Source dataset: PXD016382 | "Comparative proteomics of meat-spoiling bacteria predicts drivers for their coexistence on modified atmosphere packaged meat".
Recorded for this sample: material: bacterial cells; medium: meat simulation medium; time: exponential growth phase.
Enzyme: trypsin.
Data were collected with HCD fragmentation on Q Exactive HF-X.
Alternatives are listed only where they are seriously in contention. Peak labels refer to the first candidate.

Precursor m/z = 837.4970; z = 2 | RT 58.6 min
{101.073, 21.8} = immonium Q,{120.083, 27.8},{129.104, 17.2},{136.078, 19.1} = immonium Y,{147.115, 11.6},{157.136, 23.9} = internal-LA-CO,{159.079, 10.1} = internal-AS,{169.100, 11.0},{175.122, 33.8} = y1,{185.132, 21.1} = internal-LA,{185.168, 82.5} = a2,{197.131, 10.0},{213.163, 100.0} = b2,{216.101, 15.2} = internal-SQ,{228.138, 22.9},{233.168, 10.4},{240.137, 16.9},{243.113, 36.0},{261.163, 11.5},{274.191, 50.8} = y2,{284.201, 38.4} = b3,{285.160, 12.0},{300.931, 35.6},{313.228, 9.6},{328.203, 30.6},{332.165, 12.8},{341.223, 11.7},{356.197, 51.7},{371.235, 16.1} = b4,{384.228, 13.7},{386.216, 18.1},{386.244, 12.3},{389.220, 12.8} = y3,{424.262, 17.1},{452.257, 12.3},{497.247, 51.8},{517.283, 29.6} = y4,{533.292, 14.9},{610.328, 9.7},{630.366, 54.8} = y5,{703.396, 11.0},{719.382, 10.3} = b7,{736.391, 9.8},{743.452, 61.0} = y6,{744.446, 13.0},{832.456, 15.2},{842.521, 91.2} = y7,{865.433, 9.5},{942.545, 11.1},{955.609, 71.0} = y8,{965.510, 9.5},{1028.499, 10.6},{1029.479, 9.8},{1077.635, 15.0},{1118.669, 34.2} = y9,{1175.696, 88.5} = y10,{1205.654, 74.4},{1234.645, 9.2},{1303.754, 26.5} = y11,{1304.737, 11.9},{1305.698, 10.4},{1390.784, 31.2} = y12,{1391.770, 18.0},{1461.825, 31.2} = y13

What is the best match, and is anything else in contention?
1) VLASQGYIVILQDVR | 99%

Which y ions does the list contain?
y1, y2, y3, y4, y5, y6, y7, y8, y9, y10, y11, y12 and y13.

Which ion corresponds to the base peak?
That peak, m/z 213.163, is b2: the first 2 residues (VL), charge 1+.

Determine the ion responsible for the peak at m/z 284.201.
Peak m/z 284.201 -> b3: the first 3 residues (VLA), charge 1+.